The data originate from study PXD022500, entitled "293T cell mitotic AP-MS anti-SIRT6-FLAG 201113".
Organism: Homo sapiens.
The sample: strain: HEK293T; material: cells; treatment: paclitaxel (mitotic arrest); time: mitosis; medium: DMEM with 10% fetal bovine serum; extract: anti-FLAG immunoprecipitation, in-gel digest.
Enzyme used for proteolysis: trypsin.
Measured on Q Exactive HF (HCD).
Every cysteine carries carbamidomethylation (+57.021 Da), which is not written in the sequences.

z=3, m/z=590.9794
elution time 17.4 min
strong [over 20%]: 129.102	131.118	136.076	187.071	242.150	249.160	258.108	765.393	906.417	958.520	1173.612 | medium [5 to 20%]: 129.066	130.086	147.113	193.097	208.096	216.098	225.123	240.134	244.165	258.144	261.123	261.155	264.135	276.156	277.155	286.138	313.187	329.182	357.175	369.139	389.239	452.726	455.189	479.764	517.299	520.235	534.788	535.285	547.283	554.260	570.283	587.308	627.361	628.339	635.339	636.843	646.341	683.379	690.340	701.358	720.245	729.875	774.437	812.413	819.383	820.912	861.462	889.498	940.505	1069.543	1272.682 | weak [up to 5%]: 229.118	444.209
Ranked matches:
- IQAGEVSQPSKEQLEK (almost certain)
Chemical formula: C75H127N21O28
Calculated monoisotopic mass: 1769.9159 Da
Precursor error: +0.2 ppm
Backbone bonds with an ion: 13 of 15
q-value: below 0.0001
Source protein: Partner of Y14 and mago (PYM1, Q9BRP8)
Observed mass: 1769.916 Da
Order not fixed by the main ion series: I1-Q2, S7-Q8
Peak identities:
m/z 129.07: int(AG)
m/z 129.10: y1-H2O
m/z 130.09: y1-NH3
m/z 147.11: y1
m/z 187.07: int(GE)
m/z 216.10: int(SQ)
m/z 225.12: b2-NH3
m/z 229.12: int(EV)
m/z 242.15: b2
m/z 258.11: int(EQ)
m/z 258.14: y2-H2O
m/z 276.16: y2
m/z 286.14: int(GEV)
m/z 313.19: b3
m/z 357.18: int(AGEV)
m/z 389.24: y3
m/z 444.21: int(EVSQ)
m/z 479.76: y8++
m/z 517.30: y4
m/z 534.79: y9-H2O++
m/z 535.29: y9-NH3++
m/z 587.31: y10++
m/z 636.84: y11++
m/z 646.34: y5
m/z 701.36: y12++
m/z 729.88: y13++
m/z 765.39: y14++
m/z 774.44: y6
m/z 820.91: y15-NH3++
m/z 861.46: y7
m/z 940.51: y8-H2O
m/z 958.52: y8
m/z 1069.54: y9-NH3
m/z 1173.61: y10
m/z 1272.68: y11